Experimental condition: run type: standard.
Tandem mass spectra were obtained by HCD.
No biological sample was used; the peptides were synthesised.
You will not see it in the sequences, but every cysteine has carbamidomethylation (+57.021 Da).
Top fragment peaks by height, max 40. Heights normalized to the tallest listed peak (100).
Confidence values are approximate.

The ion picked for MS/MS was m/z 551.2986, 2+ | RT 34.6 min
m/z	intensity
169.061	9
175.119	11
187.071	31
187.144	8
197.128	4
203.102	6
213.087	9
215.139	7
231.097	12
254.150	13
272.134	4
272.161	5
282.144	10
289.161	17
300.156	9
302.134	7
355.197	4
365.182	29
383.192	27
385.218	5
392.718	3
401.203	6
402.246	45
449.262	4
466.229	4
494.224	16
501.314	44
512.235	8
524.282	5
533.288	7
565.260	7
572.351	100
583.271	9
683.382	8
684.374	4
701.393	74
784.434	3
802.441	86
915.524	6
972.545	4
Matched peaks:
b2-H2O+: 169.061
y1+: 175.119
b2+: 187.071
internal LT-CO: 187.144
internal LT-H2O: 197.128
internal TE-CO: 203.102
internal TE-H2O: 213.087
internal LT: 215.139
internal TE: 231.097
y2-NH3+: 272.134
a3+: 272.161
b3-H2O+: 282.144
y2+: 289.161
b3+: 300.156
internal TEA: 302.134
b4-H2O+: 383.192
y3-NH3+: 385.218
y7-H2O++: 392.718
b4+: 401.203
y3+: 402.246
y8-H2O++: 449.262
y4+: 501.314
b5-H2O+: 512.235
y5+: 572.351
b6-H2O+: 583.271
y6-H2O+: 683.382
y6-NH3+: 684.374
y6+: 701.393
y7-H2O+: 784.434
y7+: 802.441
y8+: 915.524
y9+: 972.545
Leading candidate: EGLTEAVLNR, very strong
Modifications: none | Precursor mass error: +0.1 ppm | Share of listed intensity explained: 87% | Bond coverage: 9 of 9